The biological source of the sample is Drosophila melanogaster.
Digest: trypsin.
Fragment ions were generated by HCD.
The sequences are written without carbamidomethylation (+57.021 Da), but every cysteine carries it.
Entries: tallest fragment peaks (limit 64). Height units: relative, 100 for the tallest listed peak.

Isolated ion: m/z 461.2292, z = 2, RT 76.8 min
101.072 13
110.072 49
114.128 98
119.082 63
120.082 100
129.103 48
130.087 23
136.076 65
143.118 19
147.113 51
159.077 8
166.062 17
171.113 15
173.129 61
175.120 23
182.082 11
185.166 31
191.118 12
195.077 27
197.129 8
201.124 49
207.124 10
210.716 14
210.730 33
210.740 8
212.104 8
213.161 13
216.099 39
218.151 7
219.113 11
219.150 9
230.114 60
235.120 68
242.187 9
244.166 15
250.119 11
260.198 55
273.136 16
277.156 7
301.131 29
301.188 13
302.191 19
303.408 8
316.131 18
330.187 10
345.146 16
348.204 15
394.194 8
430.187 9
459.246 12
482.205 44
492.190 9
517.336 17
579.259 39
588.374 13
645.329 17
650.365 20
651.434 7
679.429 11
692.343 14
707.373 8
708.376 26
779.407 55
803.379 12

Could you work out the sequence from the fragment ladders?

For the precursor at m/z 461.2292 in charge state 2+, the neutral mass is 920.444 Da.

y series, reading in from the C-terminus, initial value water plus a proton (19.018):
y1 182.082: +163.064 = Y
y2 345.146: +163.064 = Y
y3 482.205: +137.059 = H
y4 579.259: +97.054 = P
y5 692.343: +113.084 = L/I
From the final y ion to the full peptide (MH+): 229.11 = a gap that could be Q + T

What the steps support is (229.11 Da)LPHYY; they leave the rest open. Read L as L or I.

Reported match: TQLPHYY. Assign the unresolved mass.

229.11 = TQ (calculated 229.106)
Peptide mass: 920.439 Da (calculated).

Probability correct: 0.98
Fragment assignments: {"y1": 182.082, "y2": 345.146, "y3": 482.205, "y4": 579.259, "y5": 692.343, "b2": 230.114, "y6-NH3": 803.379, "b2-H2O": 212.104, "Imm-Q": 101.072, "Imm-H": 110.072, "Imm-Y": 136.076}